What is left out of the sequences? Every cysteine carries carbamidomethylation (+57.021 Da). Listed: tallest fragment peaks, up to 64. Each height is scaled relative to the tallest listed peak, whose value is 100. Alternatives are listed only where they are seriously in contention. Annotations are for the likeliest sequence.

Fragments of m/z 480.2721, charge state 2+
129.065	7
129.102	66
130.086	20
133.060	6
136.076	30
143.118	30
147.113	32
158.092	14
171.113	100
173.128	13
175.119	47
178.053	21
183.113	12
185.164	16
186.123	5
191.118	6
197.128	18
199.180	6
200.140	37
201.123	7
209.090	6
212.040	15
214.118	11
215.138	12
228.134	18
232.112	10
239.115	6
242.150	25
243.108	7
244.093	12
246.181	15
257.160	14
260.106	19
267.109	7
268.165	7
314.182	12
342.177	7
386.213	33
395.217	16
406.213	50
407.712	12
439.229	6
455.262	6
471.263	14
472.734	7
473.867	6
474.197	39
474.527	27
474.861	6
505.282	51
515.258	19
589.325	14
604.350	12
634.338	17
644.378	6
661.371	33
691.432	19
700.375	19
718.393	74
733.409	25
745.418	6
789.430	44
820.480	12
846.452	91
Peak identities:
147.113 y1
246.181 y2
406.213 y3
505.282 y4
604.350 y5
661.371 y6
718.393 y7
789.430 y8
395.217 y8++
846.452 y9
171.113 b2
242.150 b3
455.262 b6
129.102 y1-H2O
130.086 y1-NH3
143.118 a2
471.263 precursor-H2O++
129.065 int. GA
214.118 int. GGV
232.112 int. VC-CO
243.108 int. GAGG
260.106 int. VC
Best candidate: LGAGGVVCVK (0.99)
Formula: C41H74N12O12S | Monoisotopic mass: 958.5270 Da | Error: +2.8 ppm | Cleavages seen: 9 of 9 | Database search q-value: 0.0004 | Protein's organism: Dictyostelium discoideum

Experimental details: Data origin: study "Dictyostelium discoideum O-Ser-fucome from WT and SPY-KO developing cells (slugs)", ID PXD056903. Organism of origin: Dictyostelium discoideum. The sample: strain: AX3; genotype: wild type; treatment: immunoprecipitation with anti-O-Ser-fucose antibody; extract: anti-FOS immunoprecipitate. Enzyme: trypsin. MS/MS on Q Exactive Plus, fragmentation by HCD.